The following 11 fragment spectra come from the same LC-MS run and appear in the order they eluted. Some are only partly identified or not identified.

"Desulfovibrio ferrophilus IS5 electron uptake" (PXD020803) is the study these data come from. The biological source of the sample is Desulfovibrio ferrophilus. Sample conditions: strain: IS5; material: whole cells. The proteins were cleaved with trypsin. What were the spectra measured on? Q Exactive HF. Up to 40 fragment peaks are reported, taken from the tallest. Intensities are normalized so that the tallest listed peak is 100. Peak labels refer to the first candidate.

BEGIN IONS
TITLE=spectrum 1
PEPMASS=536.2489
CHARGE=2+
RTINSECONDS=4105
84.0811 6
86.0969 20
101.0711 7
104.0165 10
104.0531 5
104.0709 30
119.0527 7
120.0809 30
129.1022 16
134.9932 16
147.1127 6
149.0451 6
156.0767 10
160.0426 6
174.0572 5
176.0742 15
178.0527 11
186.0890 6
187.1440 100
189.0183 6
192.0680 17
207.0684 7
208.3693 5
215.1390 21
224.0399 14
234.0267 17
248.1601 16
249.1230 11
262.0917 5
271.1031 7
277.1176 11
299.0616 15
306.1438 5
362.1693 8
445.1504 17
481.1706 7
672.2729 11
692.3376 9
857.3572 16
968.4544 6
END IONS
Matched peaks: 86.10 -> imm(L/I) | 101.07 -> imm(Q) | 156.08 -> y1 | 187.14 -> a2 | 215.14 -> b2 | 271.10 -> y2 | 445.15 -> y3 | 672.27 -> y5 | 857.36 -> y7
Top hit: TLGQNIC[+71.0371]DH
Confidence: moderate, 80%
Could also be: something else, very low, 20%
Observed mass: 1070.483 Da

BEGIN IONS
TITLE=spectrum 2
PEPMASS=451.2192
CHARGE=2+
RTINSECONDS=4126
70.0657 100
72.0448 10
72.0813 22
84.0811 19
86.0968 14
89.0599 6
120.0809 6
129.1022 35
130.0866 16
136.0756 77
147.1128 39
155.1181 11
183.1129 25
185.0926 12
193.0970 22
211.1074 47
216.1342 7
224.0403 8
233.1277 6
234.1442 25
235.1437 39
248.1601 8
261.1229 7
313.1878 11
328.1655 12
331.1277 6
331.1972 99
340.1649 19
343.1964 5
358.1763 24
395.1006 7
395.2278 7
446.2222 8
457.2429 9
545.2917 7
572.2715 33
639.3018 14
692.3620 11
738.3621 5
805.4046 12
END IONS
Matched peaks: 72.08 -> imm(V) | 84.08 -> imm(K-NH3) | 120.08 -> imm(F) | 129.10 -> y1-H2O | 130.09 -> y1-NH3 | 136.08 -> imm(Y) | 147.11 -> y1 | 235.14 -> a2 | 248.16 -> y2 | 395.23 -> y3 | 639.30 -> y5 | 738.36 -> y6
Top hit: YVEDFTK
Confidence: high, 85%
Could also be: something else, very low, 15%
PTMs: none
Protein's organism: Desulfovibrio ferrophilus
Observed mass: 900.424 Da

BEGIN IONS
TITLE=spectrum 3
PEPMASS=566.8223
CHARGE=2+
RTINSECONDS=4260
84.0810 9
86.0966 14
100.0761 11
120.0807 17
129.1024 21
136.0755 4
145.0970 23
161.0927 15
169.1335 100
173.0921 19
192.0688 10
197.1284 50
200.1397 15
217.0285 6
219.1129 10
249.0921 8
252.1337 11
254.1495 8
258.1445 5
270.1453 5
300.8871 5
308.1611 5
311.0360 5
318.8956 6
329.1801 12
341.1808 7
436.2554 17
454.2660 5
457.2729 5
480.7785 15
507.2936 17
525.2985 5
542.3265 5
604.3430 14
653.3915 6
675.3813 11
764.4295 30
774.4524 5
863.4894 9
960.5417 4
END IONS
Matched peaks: 84.08 -> imm(K-NH3) | 86.10 -> imm(L/I) | 120.08 -> imm(F) | 145.10 -> a2 | 161.09 -> y2 | 173.09 -> b2 | 252.13 -> b3-H2O | 254.15 -> int(PVG) | 258.14 -> int(GSI) | 270.15 -> b3 | 308.16 -> y3 | 329.18 -> int(GSIA) | 341.18 -> int(PVGS) | 436.26 -> y4 | 454.27 -> int(PVGSI) | 480.78 -> y10^2+ | 507.29 -> y5 | 764.43 -> y8 | 863.49 -> y9 | 960.54 -> y10
Top hit: ATPVGSIAKFAA
Confidence: very high, 99%
PTMs: none
Protein's organism: Desulfovibrio ferrophilus
Observed mass: 1131.630 Da

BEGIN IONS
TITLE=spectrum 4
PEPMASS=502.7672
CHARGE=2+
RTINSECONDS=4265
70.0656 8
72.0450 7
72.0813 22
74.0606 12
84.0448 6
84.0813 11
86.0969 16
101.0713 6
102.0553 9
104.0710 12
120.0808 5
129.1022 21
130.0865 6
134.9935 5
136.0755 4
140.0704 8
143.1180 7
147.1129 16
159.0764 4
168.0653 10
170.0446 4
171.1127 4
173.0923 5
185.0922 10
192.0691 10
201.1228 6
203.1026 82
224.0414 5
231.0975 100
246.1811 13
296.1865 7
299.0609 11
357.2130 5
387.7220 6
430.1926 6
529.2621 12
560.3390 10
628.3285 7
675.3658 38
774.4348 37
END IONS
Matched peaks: 72.08 -> imm(V) | 74.06 -> a1 | 84.04 -> imm(E-H2O) | 84.08 -> imm(K-NH3) | 102.06 -> imm(E) | 129.10 -> y1-H2O | 130.09 -> y1-NH3 | 147.11 -> y1 | 203.10 -> a2 | 231.10 -> b2 | 246.18 -> y2 | 357.21 -> y3-H2O | 387.72 -> y7^2+ | 430.19 -> int(N[+0.9840]GKE) | 560.34 -> y5 | 675.37 -> y6 | 774.43 -> y7
Top hit: TEVN[+0.9840]GKEVK
Confidence: very high, 99%
PTMs: deamidation on N4
Protein's organism: Desulfovibrio ferrophilus
Observed mass: 1003.520 Da

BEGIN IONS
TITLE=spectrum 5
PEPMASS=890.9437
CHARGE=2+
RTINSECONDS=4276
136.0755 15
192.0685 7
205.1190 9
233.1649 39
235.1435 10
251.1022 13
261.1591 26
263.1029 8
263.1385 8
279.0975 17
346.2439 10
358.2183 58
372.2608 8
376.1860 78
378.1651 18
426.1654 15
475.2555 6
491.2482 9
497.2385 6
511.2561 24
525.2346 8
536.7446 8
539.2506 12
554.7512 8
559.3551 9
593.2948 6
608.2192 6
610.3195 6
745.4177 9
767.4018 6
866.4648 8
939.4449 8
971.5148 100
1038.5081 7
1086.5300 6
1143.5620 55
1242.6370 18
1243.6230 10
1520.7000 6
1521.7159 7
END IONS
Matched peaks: 136.08 -> imm(Y) | 205.12 -> y2 | 233.16 -> a2 | 235.14 -> int(YV-CO) | 251.10 -> int(DY-CO) | 261.16 -> b2 | 263.10 -> int(FD) | 263.14 -> int(YV) | 279.10 -> int(DY) | 376.19 -> b3 | 378.17 -> int(DYV) | 426.17 -> int(FDY) | 511.26 -> a4 | 525.23 -> int(FDYV) | 539.25 -> b4 | 559.36 -> y5 | 745.42 -> y7 | 971.51 -> y9 | 1086.53 -> y10 | 1143.56 -> y11 | 1242.64 -> y12
Top hit: LFDYVGDPEADRVVVS
Confidence: very high, 99%
PTMs: none
Protein's organism: Desulfovibrio ferrophilus
Observed mass: 1779.873 Da

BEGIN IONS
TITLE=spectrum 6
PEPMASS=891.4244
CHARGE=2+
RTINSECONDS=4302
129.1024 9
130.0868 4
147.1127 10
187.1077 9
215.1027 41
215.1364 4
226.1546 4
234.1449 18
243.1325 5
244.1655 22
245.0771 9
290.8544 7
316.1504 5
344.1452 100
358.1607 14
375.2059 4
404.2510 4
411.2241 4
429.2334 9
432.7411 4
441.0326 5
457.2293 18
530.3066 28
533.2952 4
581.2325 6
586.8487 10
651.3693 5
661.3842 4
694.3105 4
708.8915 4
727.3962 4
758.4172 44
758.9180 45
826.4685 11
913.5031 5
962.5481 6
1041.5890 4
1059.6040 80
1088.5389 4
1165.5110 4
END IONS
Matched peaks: 129.10 -> y1-H2O | 130.09 -> y1-NH3 | 147.11 -> y1 | 187.11 -> a2 | 215.10 -> b2 | 226.15 -> y2-H2O | 244.17 -> y2 | 375.21 -> y3 | 581.23 -> b5 | 694.31 -> b6 | 1088.54 -> y9 | 1165.51 -> b10
Top hit: DVNDHINIEDIEMPK
Confidence: very high, 99%
PTMs: none
Protein's organism: Desulfovibrio ferrophilus
Observed mass: 1780.834 Da

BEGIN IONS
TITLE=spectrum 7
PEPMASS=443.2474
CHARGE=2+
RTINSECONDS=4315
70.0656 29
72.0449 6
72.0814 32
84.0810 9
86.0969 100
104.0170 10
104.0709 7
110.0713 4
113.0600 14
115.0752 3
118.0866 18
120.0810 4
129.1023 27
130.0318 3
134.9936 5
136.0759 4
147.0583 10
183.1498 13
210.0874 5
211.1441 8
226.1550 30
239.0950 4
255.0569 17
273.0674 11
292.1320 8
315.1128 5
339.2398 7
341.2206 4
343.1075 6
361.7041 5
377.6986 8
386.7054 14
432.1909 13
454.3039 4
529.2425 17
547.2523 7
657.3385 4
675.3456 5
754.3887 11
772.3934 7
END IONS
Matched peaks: 70.07 -> imm(P) | 72.08 -> imm(V) | 84.08 -> imm(K-NH3) | 86.10 -> imm(L/I) | 118.09 -> y1 | 183.15 -> a2 | 211.14 -> b2 | 226.16 -> int(PK) | 292.13 -> y2 | 339.24 -> b3 | 377.70 -> y7-H2O^2+ | 386.71 -> y7^2+ | 432.19 -> y4-H2O | 529.24 -> y5-H2O | 547.25 -> y5 | 657.34 -> y6-H2O | 675.35 -> y6 | 754.39 -> y7-H2O | 772.39 -> y7
Top hit: LPKPTGC[+71.0371]V
Confidence: moderate, 80%
Could also be: something else, very low, 20%
Observed mass: 884.480 Da

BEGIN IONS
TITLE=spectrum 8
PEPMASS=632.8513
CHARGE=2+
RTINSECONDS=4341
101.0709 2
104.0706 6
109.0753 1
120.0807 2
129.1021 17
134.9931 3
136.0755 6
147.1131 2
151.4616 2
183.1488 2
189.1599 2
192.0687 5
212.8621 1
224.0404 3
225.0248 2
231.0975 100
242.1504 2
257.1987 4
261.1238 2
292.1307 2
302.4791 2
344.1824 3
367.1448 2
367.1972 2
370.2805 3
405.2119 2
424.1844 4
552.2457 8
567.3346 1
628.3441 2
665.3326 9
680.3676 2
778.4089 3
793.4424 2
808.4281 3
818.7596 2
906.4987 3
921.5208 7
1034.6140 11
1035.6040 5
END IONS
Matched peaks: 101.07 -> imm(Q) | 136.08 -> imm(Y) | 231.10 -> y2 | 242.15 -> int(QI) | 257.20 -> b2 | 261.12 -> int(PY) | 292.13 -> int(YQ) | 344.18 -> y3 | 405.21 -> int(YQI) | 424.18 -> int(PYY) | 552.25 -> int(PYYQ) | 665.33 -> int(PYYQI) | 680.37 -> b5 | 808.43 -> b6 | 921.52 -> b7 | 1034.61 -> b8
Top hit: KKPYYQIIPD
Confidence: very high, 98%
PTMs: none
Protein's organism: Desulfovibrio ferrophilus
Observed mass: 1263.688 Da

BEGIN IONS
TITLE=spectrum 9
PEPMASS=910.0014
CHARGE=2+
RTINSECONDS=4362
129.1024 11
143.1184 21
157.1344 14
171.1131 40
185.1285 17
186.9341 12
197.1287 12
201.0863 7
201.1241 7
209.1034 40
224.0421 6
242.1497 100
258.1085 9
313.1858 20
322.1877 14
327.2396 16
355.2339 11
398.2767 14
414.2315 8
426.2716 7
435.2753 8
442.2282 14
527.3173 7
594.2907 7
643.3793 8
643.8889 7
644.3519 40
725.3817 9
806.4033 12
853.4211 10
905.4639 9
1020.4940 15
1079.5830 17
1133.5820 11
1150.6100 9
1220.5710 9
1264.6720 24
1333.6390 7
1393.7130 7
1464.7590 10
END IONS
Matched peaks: 143.12 -> a2 | 171.11 -> b2 | 242.15 -> b3 | 327.24 -> a4 | 355.23 -> b4 | 398.28 -> a5 | 426.27 -> b5 | 725.38 -> y6 | 1264.67 -> y11 | 1393.71 -> y12 | 1464.76 -> y13
Top hit: GIAIAEPTIVEHEVDIL
Confidence: high, 85%
Could also be: something else, very low, 15%
PTMs: none
Observed mass: 1817.988 Da

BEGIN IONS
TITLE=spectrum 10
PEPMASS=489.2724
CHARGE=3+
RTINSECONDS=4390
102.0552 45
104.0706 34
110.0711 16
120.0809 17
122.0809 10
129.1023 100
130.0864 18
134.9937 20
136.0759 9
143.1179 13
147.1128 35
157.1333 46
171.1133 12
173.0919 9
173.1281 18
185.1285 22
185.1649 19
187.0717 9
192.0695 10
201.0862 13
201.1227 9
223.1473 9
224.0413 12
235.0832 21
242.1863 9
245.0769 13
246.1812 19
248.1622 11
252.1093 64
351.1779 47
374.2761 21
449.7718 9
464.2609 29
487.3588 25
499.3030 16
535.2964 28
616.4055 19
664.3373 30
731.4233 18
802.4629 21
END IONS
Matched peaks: 102.06 -> imm(E) | 110.07 -> imm(H) | 129.10 -> y1-H2O | 130.09 -> y1-NH3 | 147.11 -> y1 | 157.13 -> int(IA-CO) | 173.09 -> int(AE-CO) | 185.13 -> int(IA) | 187.07 -> int(AD) | 201.09 -> int(AE) | 235.08 -> b2-NH3 | 242.19 -> int(IK) | 245.08 -> int(DE) | 246.18 -> y2 | 252.11 -> b2 | 351.18 -> b3 | 374.28 -> y3 | 464.26 -> b4 | 487.36 -> y4 | 535.30 -> b5 | 616.41 -> y5 | 664.34 -> b6 | 731.42 -> y6 | 802.46 -> y7
Top hit: NHVIAEADEIKVK
Confidence: very high, 99%
PTMs: none
Protein's organism: Desulfovibrio ferrophilus
Observed mass: 1464.795 Da

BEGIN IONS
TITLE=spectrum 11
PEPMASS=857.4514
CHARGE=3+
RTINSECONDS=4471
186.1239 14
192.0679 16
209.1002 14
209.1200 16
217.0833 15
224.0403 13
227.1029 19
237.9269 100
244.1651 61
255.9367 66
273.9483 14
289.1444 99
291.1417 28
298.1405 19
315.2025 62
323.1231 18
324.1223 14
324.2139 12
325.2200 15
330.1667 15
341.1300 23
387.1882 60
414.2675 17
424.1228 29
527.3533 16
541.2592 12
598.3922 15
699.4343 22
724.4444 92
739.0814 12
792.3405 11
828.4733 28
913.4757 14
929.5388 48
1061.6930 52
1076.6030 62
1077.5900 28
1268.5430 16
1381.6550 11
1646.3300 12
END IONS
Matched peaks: 244.17 -> y2 | 298.14 -> b3-NH3 | 315.20 -> y3 | 330.17 -> int(IES) | 414.27 -> y4 | 527.35 -> y5 | 541.26 -> b5 | 598.39 -> y6 | 699.43 -> y7 | 792.34 -> b8-H2O | 828.47 -> y8 | 929.54 -> y9 | 1076.60 -> y10 | 1268.54 -> b12 | 1381.66 -> b13
Top hit: EGKPEPGDIESELLFTETALVAPK
Confidence: very high, 99%
PTMs: none
Observed mass: 2569.332 Da